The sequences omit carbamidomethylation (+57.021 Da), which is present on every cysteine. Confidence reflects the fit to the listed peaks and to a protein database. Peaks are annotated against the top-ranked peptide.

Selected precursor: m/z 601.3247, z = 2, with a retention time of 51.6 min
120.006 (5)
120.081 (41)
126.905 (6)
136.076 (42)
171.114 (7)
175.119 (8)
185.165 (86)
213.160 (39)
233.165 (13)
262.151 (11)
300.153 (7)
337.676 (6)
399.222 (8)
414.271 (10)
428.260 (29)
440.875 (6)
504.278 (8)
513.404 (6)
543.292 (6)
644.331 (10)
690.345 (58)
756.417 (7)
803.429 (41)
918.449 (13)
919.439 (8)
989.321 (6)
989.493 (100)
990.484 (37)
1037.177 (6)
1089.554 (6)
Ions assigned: 175.12 y1 +R; 262.15 y2 +S; 504.28 y4 +LE; 690.35 y6 +GE; 803.43 y7 +I; 918.45 y8 +D; 989.49 y9 +A; 213.16 b2 +LV; 399.22 b4 +AD; 185.17 a2; 171.11 internal-VA; 300.15 internal-ADI
Proposed sequence: LVADIGELESR
Certainty: almost certain
PTMs: none | Elemental formula: C51H88N14O19 | Monoisotopic mass: 1200.6350 Da | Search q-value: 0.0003 | Order not shown by the fragments: L1-V2, G6-E7, L8-E9

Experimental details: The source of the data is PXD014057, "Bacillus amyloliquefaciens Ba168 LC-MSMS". organism=Bacillus amyloliquefaciens. Conditions of this sample: strain: Ba168 (CGMCC 6462); material: culture supernatant proteins; medium: inorganic nitrogen medium (glucose, ammonium sulfate); time: 72 h; extract: ammonium sulfate precipitate, tryptic digest. Digestion was done with trypsin. Recorded on Q Exactive.